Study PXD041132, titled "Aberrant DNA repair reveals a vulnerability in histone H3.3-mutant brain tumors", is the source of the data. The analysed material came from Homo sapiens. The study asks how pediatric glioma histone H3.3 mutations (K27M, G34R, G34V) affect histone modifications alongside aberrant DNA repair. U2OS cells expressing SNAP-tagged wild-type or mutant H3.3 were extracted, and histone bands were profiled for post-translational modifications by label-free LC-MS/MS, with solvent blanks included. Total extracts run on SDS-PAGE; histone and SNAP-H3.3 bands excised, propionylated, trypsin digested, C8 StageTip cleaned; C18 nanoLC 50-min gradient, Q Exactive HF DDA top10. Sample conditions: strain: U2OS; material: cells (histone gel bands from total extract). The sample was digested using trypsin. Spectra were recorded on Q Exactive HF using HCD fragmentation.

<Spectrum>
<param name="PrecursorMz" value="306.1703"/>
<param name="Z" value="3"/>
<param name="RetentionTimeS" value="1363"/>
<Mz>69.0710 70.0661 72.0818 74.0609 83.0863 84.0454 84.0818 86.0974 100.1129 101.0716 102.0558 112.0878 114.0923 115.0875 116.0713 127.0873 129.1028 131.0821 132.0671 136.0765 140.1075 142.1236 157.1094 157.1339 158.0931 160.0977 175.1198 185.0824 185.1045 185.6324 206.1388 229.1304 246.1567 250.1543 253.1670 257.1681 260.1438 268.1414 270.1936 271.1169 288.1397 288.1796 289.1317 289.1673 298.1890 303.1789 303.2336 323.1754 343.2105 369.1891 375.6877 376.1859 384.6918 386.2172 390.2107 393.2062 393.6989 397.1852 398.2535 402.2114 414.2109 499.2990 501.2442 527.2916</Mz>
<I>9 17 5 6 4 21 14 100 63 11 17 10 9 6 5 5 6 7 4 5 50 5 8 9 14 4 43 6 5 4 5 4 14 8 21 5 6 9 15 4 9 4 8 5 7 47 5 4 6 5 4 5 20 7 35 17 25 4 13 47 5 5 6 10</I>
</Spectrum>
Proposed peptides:
  LRQTENR, moderate
  LQRESQR, very weak
More than one sequence is compatible with the scan.
Precursor neutral mass: 915.489 Da
Ion assignments, assuming the first:
imm. T: 74.0609
imm. E-H2O: 84.0454
imm. L/I: 86.0974
imm. Q: 101.0716
imm. E: 102.0558
imm. R-NH3: 112.0878
b2-NH3^2: 127.0873
y1-H2O: 157.1094
y1-NH3: 158.0931
y1: 175.1198
b4^2: 250.1543
b2-NH3: 253.1670
b2: 270.1936
internal RQT: 386.2172
y6-H2O^2: 393.2062
y6-NH3^2: 393.6989
b3: 398.2535
y6^2: 402.2114
b4: 499.2990
y4-H2O: 501.2442